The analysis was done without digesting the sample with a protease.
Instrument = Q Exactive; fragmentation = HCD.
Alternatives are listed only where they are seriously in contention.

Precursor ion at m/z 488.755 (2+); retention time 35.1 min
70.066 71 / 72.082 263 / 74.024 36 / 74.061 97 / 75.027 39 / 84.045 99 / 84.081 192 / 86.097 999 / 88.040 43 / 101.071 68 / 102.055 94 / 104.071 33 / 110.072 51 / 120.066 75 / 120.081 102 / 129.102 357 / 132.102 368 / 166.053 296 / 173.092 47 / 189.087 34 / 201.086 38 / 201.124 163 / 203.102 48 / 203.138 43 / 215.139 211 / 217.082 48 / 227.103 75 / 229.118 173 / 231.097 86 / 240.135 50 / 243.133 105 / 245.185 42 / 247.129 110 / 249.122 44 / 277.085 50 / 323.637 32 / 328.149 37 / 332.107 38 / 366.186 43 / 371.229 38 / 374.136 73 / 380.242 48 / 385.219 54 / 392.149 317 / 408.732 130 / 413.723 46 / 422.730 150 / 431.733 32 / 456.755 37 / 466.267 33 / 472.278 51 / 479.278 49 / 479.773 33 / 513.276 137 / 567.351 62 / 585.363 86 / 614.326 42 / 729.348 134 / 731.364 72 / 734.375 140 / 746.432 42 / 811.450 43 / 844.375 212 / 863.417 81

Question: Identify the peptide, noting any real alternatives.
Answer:
1) LEKTLPEM(+15.99) [99%]

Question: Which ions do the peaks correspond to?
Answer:
y1	166.053
y3	392.149
y6	734.375
y7	863.417
b2	243.133
b3	371.229
b4	472.278
b5	585.363
b7	811.450
y2-CH4SO	231.097
y2-H2O	277.085
y3-CH4SO	328.149
y3-H2O	374.136
b5-H2O	567.351
a2	215.139
precursor-CH4SO++	456.755
immonium P	70.066
immonium T	74.061
immonium E-H2O	84.045
immonium K-NH3	84.081
immonium L/I	86.097
immonium E	102.055

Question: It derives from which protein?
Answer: Rho GTPase-activating protein 17 (ARHGAP17, Q68EM7), residues 230 to 237.

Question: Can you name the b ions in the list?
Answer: b2, b3, b4, b5 and b7.

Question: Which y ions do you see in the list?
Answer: y1, y3, y6 and y7.